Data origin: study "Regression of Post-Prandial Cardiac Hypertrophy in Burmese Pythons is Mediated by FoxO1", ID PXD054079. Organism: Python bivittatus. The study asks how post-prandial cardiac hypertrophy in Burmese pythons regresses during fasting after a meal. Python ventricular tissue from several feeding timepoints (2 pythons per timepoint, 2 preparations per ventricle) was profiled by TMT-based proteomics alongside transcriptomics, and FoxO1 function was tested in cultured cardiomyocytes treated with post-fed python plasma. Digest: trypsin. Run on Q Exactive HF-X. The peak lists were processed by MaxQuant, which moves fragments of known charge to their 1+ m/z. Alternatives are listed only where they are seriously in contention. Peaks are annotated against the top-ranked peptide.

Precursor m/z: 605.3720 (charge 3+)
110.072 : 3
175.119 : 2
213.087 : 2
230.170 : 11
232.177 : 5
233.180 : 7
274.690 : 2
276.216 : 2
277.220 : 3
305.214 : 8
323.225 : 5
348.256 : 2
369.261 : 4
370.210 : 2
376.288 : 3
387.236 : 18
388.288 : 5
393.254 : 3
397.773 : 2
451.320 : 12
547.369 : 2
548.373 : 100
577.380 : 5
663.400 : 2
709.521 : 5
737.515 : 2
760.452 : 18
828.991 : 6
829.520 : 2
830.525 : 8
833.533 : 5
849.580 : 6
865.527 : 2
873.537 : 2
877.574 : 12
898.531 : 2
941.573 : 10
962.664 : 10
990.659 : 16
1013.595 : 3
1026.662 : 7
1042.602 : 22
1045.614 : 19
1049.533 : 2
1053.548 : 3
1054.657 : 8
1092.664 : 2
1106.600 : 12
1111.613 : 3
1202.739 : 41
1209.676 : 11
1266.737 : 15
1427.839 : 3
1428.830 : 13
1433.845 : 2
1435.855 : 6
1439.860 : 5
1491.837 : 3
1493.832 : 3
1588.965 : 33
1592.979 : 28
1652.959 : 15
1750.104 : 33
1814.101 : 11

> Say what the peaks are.
y1: 451.320
y2: 548.373
y2(2+): 274.690
y3: 663.400
y4: 760.452
y5: 873.537
b1: 737.515
b1(2+): 369.261
b2(2+): 397.773
b3: 941.573
b4: 1054.657
b6: 1266.737
y7-64: 1013.595
b3-64: 877.574
b4-64: 990.659
b6-64: 1202.739
a1: 709.521
a4: 1026.662
precursor: 1814.101
intact tag: 305.214

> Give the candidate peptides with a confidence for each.
(+304.21)-K(+304.21)GM(+15.99)LPDPK(+304.21) (99%)

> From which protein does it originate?
ADP/ATP translocase (SLC25A4, A0A9F2KVX0), residues 199 to 206; number of other genes with the same peptide: 1.

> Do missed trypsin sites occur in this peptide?
Uncut after K1; total 1.